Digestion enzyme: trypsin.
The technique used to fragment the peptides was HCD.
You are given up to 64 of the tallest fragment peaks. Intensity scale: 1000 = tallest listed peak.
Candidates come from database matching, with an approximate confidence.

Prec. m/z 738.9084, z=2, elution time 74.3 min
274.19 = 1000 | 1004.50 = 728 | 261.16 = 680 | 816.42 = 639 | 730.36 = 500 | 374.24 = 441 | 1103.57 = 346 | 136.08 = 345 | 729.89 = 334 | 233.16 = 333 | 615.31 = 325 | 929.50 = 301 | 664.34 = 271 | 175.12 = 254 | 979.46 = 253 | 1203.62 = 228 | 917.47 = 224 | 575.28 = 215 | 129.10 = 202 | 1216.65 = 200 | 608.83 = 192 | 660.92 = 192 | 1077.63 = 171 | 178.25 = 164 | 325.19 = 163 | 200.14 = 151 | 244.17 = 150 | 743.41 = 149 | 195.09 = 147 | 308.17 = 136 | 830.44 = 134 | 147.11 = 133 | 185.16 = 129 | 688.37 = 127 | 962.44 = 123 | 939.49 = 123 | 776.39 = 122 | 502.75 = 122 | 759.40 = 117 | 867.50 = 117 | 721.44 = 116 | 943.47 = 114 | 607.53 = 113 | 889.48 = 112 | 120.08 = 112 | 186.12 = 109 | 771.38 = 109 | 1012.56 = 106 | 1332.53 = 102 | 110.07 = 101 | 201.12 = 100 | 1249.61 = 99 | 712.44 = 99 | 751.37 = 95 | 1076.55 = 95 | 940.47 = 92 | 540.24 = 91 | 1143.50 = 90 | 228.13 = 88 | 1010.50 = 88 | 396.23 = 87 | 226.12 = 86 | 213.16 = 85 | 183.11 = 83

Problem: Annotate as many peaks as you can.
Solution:
mz,ion
175.12,y1 +R
274.19,y2 +V
615.31,y5 +PED
743.41,y6 +K
830.44,y7 +S
917.47,y8 +S
1004.50,y9 +S
502.75,y9++
1103.57,y10 +V
1216.65,y11 +L
608.83,y11++
261.16,b2 +FL
374.24,b3 +L
1203.62,b11
233.16,a2
185.16,int. LV-CO
213.16,int. LV
120.08,F immonium

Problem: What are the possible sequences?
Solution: {"FLLVSSSKPEDVR": "99%"}

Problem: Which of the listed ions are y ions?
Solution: y1, y2, y5, y6, y7, y8, y9, y10 and y11.